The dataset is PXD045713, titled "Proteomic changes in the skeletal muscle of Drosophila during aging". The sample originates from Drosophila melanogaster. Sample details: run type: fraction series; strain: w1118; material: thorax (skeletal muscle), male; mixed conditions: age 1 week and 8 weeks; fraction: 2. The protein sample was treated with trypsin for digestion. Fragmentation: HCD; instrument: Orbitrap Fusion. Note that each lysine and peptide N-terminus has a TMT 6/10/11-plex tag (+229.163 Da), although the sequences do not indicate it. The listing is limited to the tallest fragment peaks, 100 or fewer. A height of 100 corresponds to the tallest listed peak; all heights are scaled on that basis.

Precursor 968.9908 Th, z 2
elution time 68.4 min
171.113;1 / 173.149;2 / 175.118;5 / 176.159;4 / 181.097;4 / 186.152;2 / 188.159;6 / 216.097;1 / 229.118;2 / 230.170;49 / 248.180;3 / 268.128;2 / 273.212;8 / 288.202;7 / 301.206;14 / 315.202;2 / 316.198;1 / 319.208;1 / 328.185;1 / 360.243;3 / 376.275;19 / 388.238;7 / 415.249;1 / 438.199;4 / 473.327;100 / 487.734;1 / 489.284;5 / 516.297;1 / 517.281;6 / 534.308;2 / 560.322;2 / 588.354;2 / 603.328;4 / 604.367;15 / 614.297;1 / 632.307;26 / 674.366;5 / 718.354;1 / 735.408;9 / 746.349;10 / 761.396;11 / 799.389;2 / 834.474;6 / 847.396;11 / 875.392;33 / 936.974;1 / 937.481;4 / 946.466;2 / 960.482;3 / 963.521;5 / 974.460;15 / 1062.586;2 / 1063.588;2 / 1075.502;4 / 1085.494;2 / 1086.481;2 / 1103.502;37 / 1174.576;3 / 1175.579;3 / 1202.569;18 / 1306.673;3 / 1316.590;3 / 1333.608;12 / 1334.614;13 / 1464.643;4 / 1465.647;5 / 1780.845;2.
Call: ASEDNEVEVMMPK
Estimated probability: 0.99
Elemental formula: C76[13C]8H139N17[15N]2O28S2; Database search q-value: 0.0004; Protein match: Serine protease inhibitor 77Ba (Spn77Ba, Q0E8C8); Location: 335-347; Species: Drosophila melanogaster; Order not fixed by the main ion series: none
Peak annotations: 376.275 (y1), 473.327 (y2), 604.367 (y3), 735.408 (y4), 834.474 (y5), 963.521 (y6), 1062.586 (y7), 301.206 (b1), 388.238 (b2), 517.281 (b3), 632.307 (b4), 746.349 (b5), 875.392 (b6), 974.460 (b7), 1103.502 (b8), 1202.569 (b9), 1333.608 (b10), 1464.643 (b11), 614.297 (b4-18), 1085.494 (b8-18), 1086.481 (b8-17), 1316.590 (b10-17), 273.212 (a1), 360.243 (a2), 489.284 (a3), 718.354 (a5), 847.396 (a6), 946.466 (a7), 1075.502 (a8), 1174.576 (a9), 960.482 (precursor-17^2+), 229.118 (int(EV)), 328.185 (int(VEV)), 230.170 (intact tag), 1063.588 (y7 isotope), 1175.579 (a9 isotope), 1334.614 (b10 isotope), 1465.647 (b11 isotope)